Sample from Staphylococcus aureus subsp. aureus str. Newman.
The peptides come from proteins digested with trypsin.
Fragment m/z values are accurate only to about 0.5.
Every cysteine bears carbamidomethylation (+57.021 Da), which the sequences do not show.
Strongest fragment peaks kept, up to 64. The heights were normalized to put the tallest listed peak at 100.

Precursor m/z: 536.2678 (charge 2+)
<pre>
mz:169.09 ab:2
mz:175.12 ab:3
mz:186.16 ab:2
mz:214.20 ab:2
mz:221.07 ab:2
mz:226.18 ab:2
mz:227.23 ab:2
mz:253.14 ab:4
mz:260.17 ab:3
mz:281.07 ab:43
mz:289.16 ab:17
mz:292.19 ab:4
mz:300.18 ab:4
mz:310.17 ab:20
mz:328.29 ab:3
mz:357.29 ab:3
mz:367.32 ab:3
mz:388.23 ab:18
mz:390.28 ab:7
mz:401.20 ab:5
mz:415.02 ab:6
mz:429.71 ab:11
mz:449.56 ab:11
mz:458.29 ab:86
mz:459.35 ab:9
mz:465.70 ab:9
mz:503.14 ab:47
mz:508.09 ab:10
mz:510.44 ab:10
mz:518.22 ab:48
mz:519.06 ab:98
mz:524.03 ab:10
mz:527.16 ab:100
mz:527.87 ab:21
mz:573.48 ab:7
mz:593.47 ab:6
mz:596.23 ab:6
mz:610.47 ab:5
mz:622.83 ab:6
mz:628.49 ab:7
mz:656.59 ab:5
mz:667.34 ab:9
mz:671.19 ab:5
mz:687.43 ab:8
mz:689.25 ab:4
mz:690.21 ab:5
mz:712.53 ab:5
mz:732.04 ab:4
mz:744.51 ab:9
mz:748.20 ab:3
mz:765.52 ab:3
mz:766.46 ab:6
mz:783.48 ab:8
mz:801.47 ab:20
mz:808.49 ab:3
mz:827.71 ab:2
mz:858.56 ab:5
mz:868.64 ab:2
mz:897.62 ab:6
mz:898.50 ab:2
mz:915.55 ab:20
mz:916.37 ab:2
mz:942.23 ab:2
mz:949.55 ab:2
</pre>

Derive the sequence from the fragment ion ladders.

With m/z 536.2678 and charge 2+, the precursor has a neutral mass of 1070.521 Da.

From a start of water plus a proton (19.018), the y ions read from the C-terminal end:
y1 175.12: +156.10 = R
y2 289.16: +114.04 = N
y3 388.23: +99.07 = V
y4 459.35: +71.12 = A
y5 573.48: +114.13 = N
y6 687.43: +113.95 = N
y7 744.51: +57.08 = G
y8 801.47: +56.96 = G
y9 858.56: +57.09 = G
y10 915.55: +56.99 = G
Taking the last y ion from MH+ leaves 155.98 = possibly R, or G + V

b series | from N-terminus | start H+ (1.007):
b 214.20: +213.19 = possibly G + R, or N + V
b 328.29: +114.09 = a gap consistent with N, or G + G
b 783.48: +455.19 = a gap (residues unknown)
Interval from the last b ion to the full peptide (MH+ less H2O): 270.04 = possibly N + R

Partial sequence: [gap 155.98]GGGGNNAVNR.

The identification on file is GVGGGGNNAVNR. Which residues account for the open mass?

155.98: GV, 156.090 by calculation
Calculated mass 1070.522 Da; observed 1070.521 Da.

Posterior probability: 99%
Ion assignments:
- 175.12: y1
- 186.16: a3
- 214.20: b3
- 253.14: b4-18
- 289.16: y2
- 300.18: a5
- 310.17: b5-18
- 328.29: b5
- 357.29: a6
- 367.32: b6-18
- 388.23: y3
- 429.71: y9^2
- 458.29: y10^2
- 459.35: y4
- 508.09: y11^2
- 527.16: prec-18^2
- 573.48: y5
- 596.23: b8-17
- 667.34: b9-17
- 687.43: y6
- 744.51: y7
- 765.52: b10-18
- 766.46: b10-17
- 783.48: b10
- 801.47: y8
- 858.56: y9
- 915.55: y10
- 916.37: y10 M+1